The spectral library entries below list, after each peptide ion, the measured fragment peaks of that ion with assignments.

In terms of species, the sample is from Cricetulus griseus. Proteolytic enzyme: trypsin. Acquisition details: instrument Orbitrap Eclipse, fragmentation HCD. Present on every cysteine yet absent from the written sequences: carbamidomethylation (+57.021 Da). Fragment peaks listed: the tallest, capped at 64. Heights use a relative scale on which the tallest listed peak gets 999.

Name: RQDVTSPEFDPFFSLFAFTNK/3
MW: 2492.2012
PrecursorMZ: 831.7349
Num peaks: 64
185.091 76 internal SP
191.117 76 internal FA-CO
201.122 99 internal VT
217.133 338 internal PF-CO
219.112 79 internal FA
227.102 211 internal PE
242.150 214
245.128 224 internal PF
261.157 130 y2
263.102 94 internal FD
327.240 127
355.068 79
355.233 76
362.204 151 y3
400.192 110 b3
409.205 94
440.212 78
449.731 241
459.256 90
489.198 355 internal PEFD
509.270 201 y4
579.267 84 b10-H2O(2+)
580.309 152 y5
600.307 235 b5
636.801 116 b11(2+)
659.846 249 y11(2+)
669.331 195 b6-H2O
687.340 618 b6
707.350 78
727.374 314 y6
756.377 86
808.387 81
827.387 79 b14(2+)
840.458 162 y7
847.916 97
870.455 96
879.446 78
885.436 88 a8
898.462 794
913.435 458 b8
927.492 449 y8
956.540 313
980.486 98
1007.989 112
1008.500 260
1008.985 118
1045.521 103
1046.524 131
1048.562 81
1053.557 218
1060.502 167 b9
1061.501 218 b9 isotope
1074.567 337 y9
1076.518 100
1146.573 142
1158.533 91
1175.533 999 b10
1200.627 129
1221.622 130 y10
1293.622 90
1318.673 387 y11
1320.712 113
1364.699 140
1440.734 74
Match probability: 99%

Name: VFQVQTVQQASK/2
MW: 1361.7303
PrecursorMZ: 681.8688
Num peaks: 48
158.093 137
175.118 676
215.139 73
219.111 71
219.149 194 a2
228.133 60
247.143 129 b2
276.133 73
290.116 217
290.152 54
305.159 395
361.153 297
375.201 223 b3
376.198 348
393.216 61
415.218 72
423.918 55
463.196 78
480.225 118
490.209 56
507.241 60
508.220 156
509.258 51
515.734 56
544.264 49 y5-NH3
549.793 55 y10-H2O(2+)
561.293 149 y5
599.317 59
601.321 76
625.319 84
638.305 999
640.302 79
647.286 63
660.369 91 y6
664.317 349
665.304 689
688.363 111
761.410 231 y7
811.868 111
835.426 169
872.439 99 y8-NH3
885.390 78
889.472 265 y8
948.524 77
988.550 317 y9
1099.562 71 y10-NH3
1116.589 136 y10
1148.585 83
Match probability: 99%